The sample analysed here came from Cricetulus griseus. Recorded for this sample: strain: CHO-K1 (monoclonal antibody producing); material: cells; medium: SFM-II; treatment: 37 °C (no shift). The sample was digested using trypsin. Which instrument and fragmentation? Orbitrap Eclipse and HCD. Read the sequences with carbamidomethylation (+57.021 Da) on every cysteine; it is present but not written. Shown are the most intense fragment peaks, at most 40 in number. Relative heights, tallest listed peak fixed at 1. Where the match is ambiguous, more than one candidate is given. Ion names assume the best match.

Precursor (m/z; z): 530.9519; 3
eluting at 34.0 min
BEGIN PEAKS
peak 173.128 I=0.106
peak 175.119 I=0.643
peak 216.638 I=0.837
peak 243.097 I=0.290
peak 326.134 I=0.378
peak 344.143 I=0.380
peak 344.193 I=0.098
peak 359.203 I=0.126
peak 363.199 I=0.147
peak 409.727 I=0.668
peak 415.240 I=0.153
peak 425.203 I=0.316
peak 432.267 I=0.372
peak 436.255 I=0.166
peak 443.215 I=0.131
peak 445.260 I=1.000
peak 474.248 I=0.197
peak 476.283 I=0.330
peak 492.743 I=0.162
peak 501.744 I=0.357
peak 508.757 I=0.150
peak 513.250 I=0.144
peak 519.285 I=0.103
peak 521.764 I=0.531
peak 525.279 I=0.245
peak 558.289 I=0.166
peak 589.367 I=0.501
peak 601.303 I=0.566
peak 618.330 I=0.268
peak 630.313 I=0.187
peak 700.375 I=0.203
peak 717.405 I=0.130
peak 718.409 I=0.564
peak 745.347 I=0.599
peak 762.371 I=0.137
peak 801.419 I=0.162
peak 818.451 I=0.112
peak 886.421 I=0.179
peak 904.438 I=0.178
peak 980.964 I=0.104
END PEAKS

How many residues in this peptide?
It contains 14 residues.

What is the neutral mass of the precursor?
Using (m/z − 1.00728) × 3, the mass is 1589.834 Da.

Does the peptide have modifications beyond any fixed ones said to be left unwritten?
Nope.

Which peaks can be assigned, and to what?
175.119 = y1 +R, 363.199 = y3 +TS, 476.283 = y4 +L, 589.367 = y5 +I, 718.409 = y6 +E, 745.347 = b7, 501.744 = b9(2+) +KE, 558.289 = b10(2+) +I, 415.240 = y7-17(2+), 492.743 = b9-18(2+), 525.279 = precursor-17(3+)

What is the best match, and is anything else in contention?
REIGSSDKEILTSR
P(correct): 0.99

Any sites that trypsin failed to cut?
2 missed: after R1 and K8.